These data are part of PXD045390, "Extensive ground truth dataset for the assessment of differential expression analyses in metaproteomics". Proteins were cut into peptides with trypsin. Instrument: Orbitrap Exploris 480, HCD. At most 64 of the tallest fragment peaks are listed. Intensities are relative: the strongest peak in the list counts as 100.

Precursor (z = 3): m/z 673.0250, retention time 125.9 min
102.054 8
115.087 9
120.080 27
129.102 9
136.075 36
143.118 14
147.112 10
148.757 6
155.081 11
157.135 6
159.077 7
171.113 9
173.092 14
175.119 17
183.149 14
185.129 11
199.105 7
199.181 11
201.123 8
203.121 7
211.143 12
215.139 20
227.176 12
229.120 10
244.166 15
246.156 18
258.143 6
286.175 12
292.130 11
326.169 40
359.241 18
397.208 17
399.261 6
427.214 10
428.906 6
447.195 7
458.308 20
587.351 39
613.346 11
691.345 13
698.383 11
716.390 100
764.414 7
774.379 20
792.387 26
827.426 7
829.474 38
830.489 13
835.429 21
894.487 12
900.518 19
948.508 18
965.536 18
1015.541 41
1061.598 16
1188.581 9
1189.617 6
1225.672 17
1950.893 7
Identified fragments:
| m/z | ion |
|---|---|
| 175.119 | y1 +R |
| 246.156 | y2 +A |
| 359.241 | y3 +I |
| 458.308 | y4 +V |
| 587.351 | y5 +E |
| 716.390 | y6 +E |
| 829.474 | y7 +I |
| 900.518 | y8 +A |
| 1015.541 | y9 +D |
| 1225.672 | y11 +PL |
| 613.346 | y11^2 |
| 691.345 | b7 |
| 792.387 | b8 +T |
| 1188.581 | b12 |
| 698.383 | y6-H2O |
| 774.379 | b8-H2O |
| 115.087 | a2 |
| 143.118 | internal-GL-CO |
| 157.135 | internal-AI-CO |
| 171.113 | internal-GL |
| 183.149 | internal-PL-CO |
| 185.129 | internal-AI |
| 211.143 | internal-PL |
| 215.139 | internal-LT |
| 258.143 | internal-SGL |
| 292.130 | internal-YQ |
| 326.169 | internal-PLD |
| 397.208 | internal-PLDA |
| 102.054 | imm E |
| 136.075 | imm Y |
Peptide: AAYQSGLTPLDAIEEVIAR [0.99]
Modified residues: none
Chemical formula: C89H145N23O30
Share of listed intensity explained: 66%
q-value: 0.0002